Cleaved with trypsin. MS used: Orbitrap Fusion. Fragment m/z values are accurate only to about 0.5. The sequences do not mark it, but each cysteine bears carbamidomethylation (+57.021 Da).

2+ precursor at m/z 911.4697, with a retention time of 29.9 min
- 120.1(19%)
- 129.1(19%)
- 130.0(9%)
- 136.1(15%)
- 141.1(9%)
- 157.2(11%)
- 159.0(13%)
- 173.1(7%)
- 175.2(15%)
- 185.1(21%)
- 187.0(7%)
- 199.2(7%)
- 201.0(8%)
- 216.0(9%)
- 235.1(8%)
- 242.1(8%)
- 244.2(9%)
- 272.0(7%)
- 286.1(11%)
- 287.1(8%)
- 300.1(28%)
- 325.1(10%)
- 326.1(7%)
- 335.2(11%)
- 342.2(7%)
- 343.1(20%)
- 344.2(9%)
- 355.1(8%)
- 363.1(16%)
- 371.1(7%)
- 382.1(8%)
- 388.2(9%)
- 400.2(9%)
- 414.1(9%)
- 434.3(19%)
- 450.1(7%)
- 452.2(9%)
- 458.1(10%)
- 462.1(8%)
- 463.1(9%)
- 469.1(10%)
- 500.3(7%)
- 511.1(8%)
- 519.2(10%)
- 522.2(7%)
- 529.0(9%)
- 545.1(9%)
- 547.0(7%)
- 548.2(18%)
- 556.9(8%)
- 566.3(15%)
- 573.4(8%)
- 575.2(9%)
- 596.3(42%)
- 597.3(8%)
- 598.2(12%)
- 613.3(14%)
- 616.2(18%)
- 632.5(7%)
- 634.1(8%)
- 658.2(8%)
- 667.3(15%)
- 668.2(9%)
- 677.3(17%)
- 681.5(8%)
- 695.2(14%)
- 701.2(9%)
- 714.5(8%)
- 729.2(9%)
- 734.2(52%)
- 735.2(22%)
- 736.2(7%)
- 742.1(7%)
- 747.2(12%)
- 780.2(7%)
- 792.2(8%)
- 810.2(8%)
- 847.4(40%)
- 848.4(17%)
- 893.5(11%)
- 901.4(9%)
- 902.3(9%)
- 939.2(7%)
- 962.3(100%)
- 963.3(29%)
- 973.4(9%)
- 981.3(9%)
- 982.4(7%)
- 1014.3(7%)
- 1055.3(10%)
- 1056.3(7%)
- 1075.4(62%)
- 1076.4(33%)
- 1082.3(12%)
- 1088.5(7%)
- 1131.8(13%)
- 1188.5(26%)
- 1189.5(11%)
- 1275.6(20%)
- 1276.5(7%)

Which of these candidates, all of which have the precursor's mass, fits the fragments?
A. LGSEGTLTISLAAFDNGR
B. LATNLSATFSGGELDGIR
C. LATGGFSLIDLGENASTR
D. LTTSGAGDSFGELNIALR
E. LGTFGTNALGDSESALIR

Candidate C. Ion types: b and y; matched: 3 for A, 6 for B, 19 for C, 2 for D and 4 for E.

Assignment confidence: 99%
Ions assigned: F immonium = 120.1, y1 = 175.2, b2 = 185.1, b3 = 286.1, b4-H2O = 325.1, b4 = 343.1, y3 = 363.1, b5-H2O = 382.1, b5 = 400.2, y4 = 434.3, a6 = 519.2, y5 = 548.2, b7-H2O = 616.2, b7 = 634.1, y6 = 677.3, b8-H2O = 729.2, y7 = 734.2, y7 13C = 735.2, y8 = 847.4, y8 13C = 848.4, y9 = 962.3, y9 13C = 963.3, y10 = 1075.4, y10 13C = 1076.4, b11 = 1088.5, y11 = 1188.5, y11 13C = 1189.5, y12 = 1275.6, y12 13C = 1276.5